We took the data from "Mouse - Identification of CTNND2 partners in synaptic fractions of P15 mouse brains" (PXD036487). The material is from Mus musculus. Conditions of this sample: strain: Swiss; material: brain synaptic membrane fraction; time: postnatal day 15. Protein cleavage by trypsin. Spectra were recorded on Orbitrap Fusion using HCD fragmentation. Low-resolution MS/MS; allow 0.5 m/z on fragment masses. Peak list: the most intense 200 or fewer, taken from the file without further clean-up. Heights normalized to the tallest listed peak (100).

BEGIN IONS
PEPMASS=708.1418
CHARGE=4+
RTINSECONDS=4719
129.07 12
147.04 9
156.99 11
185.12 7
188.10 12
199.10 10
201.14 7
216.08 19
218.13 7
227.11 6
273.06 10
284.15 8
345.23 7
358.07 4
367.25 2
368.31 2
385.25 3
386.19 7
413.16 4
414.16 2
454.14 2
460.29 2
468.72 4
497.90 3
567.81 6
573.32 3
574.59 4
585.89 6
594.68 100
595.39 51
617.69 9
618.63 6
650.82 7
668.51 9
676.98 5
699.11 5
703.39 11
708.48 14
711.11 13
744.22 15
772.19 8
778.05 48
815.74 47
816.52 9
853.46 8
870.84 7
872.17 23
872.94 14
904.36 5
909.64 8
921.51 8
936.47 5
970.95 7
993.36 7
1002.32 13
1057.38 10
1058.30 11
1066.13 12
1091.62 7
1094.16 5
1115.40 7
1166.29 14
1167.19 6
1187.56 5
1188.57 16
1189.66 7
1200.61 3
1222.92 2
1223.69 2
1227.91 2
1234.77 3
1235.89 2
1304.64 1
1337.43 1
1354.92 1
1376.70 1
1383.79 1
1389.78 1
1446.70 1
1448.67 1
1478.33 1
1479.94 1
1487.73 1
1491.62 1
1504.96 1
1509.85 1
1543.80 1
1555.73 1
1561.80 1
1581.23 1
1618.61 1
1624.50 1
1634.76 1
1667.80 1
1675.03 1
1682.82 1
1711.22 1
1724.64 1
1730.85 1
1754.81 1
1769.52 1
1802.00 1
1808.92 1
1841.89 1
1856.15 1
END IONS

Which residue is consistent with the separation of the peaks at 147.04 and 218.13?
Subtraction gives 71.09, which matches the residue mass of alanine (A) (71.04).

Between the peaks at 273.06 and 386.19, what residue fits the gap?
The match is leucine or isoleucine (L/I): gap 113.13, residue mass 113.08.

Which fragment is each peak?
y(1) +K: 147.04
y(2) +A: 218.13
y(11): 1234.77
y(18)(2+): 1002.32
y(18)(3+): 668.51
y(19)(2+) +Q: 1066.13
y(19)(3+): 711.11
y(20)(3+) +V: 744.22
y(21)(2+) +T: 1166.29
y(21)(3+): 778.05
y(22)(3+) +I: 815.74
y(24)(3+) +GL: 872.17
b(2) +NT: 216.08
b(3) +G: 273.06
b(4) +L: 386.19
b(22)(2+): 1200.61
y(1)-H2O: 129.07
y(2)-NH3: 201.14
y(4)-NH3: 413.16
b(2)-NH3: 199.10
a(2): 188.10
a(4): 358.07
y(19)-H2O(2+) or y(19)-NH3(2+): 1057.38
y(11) iso1: 1235.89

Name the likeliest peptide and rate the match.
NTGLITVQGPVDREDLSTLRFSVLAK 99%

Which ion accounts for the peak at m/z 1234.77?
m/z 1234.77 is labelled y(11), which refers to the last 11 residues (LSTLRFSVLAK), charge 1+.

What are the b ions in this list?
b2, b3, b4 and b22.

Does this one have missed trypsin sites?
It contains 2, located after R13 and R20.

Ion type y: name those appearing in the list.
y1, y2, y11, y18, y19, y20, y21, y22 and y24.